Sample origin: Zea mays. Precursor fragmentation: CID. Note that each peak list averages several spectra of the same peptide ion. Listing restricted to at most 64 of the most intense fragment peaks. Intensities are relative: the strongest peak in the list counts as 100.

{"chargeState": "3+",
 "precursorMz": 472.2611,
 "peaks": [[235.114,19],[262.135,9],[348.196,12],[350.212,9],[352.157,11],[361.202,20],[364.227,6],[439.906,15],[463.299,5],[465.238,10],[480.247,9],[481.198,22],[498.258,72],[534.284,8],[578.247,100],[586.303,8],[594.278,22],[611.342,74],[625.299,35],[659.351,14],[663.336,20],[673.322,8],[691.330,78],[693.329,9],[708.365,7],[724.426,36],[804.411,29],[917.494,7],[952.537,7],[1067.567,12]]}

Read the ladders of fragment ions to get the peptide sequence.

Precursor (3+) at m/z 472.2611: neutral mass 1413.761 Da.

y ladder from the C-terminus, baseline water + proton = 19.018:
y2 262.135: +243.117 = perhaps D + K, or G + W, or R + S (order unknown)
y3 361.202: +99.067 = V
y4 498.258: +137.056 = H
y5 611.342: +113.084 = L/I
y6 724.426: +113.084 = L/I
y8 952.537: +228.111 = perhaps D + L/I, or E + V, or M + P (order unknown)
From the last y ion up to MH+: 462.23 = an unread stretch

Starting from a proton (1.007), the b series reads from the N-terminus:
b2 235.114: +234.107 = perhaps A + Y, or F + S, or H + P (order unknown)
b3 348.196: +113.082 = L/I
b5 578.247: +230.051 = a gap consistent with D + D
b6 691.330: +113.083 = L/I
b7 804.411: +113.081 = L/I
b8 917.494: +113.083 = L/I

b 348.196 plus y 952.537 differs from the neutral mass plus two protons by 115.04 = D
b 578.247 plus y 952.537 differs from the neutral mass plus two protons by 115.01 = D

The steps fix <gap 234.107>LDDLLLHV<gap 243.117>, where a mass stands for residues that they leave open. Leu and Ile weigh the same, so both are written L.

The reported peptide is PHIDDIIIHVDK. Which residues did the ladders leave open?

PH accounts for the 234.107 gap (calc. 234.112).
DK accounts for the 243.117 gap (calc. 243.122).
Peptide mass: 1413.762 Da (calculated).

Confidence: near certain
Labelled peaks:
  235.114 b2+
  262.135 y2+
  348.196 b3+
  350.212 int IHV
  352.157 int HVD
  361.202 y3+
  364.227 int IIH
  439.906 y11+++
  463.299 int IIHV
  465.238 int IHVD
  480.247 y4-H2O+
  481.198 int HIDD
  498.258 y4+
  534.284 y9++
  578.247 b5+
  611.342 y5+
  659.351 y11++
  663.336 a6+
  673.322 b6-H2O+
  691.330 b6+
  724.426 y6+
  804.411 b7+
  917.494 b8+
  952.537 y8+